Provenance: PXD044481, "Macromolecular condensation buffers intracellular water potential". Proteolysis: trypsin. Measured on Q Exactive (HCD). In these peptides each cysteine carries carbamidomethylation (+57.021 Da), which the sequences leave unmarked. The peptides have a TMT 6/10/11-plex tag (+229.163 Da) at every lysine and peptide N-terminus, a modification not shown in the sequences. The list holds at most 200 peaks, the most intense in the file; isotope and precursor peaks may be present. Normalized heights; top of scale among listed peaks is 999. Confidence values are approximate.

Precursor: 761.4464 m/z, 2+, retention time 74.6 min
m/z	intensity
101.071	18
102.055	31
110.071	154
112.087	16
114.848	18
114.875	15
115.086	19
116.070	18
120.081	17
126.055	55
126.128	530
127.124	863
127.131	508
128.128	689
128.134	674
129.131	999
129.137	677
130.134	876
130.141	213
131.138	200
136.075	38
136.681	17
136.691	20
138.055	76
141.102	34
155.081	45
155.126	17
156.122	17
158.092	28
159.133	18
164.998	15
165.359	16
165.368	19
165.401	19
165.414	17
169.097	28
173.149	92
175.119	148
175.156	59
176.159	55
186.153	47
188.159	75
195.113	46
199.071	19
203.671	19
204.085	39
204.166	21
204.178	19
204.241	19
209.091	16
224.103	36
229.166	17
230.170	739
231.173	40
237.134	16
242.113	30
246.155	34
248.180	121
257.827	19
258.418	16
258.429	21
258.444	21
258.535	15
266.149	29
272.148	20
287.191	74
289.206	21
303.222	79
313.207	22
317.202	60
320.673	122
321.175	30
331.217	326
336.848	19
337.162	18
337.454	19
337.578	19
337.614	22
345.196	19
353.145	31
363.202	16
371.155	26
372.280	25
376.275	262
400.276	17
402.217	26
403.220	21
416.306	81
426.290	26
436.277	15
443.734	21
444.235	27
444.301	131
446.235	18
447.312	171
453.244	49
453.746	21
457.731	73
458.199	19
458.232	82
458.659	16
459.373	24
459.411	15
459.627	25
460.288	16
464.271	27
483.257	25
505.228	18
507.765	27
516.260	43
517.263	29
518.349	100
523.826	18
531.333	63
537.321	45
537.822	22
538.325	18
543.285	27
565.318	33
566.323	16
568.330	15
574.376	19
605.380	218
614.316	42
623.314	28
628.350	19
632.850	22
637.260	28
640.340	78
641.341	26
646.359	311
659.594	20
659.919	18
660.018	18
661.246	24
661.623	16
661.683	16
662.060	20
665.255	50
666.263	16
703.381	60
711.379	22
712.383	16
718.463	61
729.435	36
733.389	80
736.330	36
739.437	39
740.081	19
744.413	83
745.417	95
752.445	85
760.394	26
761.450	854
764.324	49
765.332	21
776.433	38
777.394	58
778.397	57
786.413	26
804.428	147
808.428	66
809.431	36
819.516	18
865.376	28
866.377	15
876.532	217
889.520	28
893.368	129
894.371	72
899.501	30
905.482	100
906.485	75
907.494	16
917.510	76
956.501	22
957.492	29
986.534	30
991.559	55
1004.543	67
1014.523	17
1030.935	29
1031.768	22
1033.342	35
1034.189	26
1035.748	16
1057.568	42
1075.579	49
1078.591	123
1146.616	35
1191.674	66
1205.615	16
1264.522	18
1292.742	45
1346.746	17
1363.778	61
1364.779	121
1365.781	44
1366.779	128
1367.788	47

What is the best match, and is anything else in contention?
{"TISDGTISAAK": 0.99}

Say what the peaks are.
126.128 = reporter ion, 127.124 = reporter ion, 127.131 = reporter ion, 128.128 = reporter ion, 128.134 = reporter ion, 129.131 = reporter ion, 129.137 = reporter ion, 130.134 = reporter ion, 130.141 = reporter ion, 131.138 = reporter ion, 230.170 = cleaved tag, 231.173 = cleaved tag iso1, 303.222 = a1, 331.217 = b1, 376.275 = y1, 416.306 = a2, 426.290 = b2-H2O, 444.301 = b2, 447.312 = y2, 518.349 = y3, 531.333 = b3, 605.380 = y4, 628.350 = b4-H2O, 646.359 = b4, 703.381 = b5, 718.463 = y5, 752.445 = precursor-H2O^2, 761.450 = precursor^2, 776.433 = a6, 786.413 = b6-H2O, 804.428 = b6, 819.516 = y6, 876.532 = y7, 889.520 = a7, 899.501 = b7-H2O, 917.510 = b7, 986.534 = b8-H2O, 991.559 = y8, 1004.543 = b8, 1057.568 = b9-H2O, 1075.579 = b9, 1078.591 = y9, 1146.616 = b10, 1191.674 = y10

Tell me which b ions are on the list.
b1, b2, b3, b4, b5, b6, b7, b8, b9 and b10.

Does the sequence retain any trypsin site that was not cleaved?
Zero missed sites.

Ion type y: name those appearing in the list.
y1, y2, y3, y4, y5, y6, y7, y8, y9 and y10.